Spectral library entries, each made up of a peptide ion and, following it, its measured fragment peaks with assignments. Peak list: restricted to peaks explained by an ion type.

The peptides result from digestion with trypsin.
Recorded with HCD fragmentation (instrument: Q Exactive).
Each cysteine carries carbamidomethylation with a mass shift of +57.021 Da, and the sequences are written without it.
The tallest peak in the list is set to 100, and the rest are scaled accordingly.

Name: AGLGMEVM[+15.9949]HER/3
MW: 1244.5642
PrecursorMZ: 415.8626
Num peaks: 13
101.071 34 a2
102.056 28 imm. E
104.053 24 imm. M
129.066 32 b2
175.119 96 y1
304.161 39 y2
399.682 23 y6-H2O++
441.223 26 y3
470.719 37 y8-CH4SO++
502.718 100 y8++
524.258 26 y4-CH4SO
687.317 21 y5
816.368 27 y6
Reliability: 0.98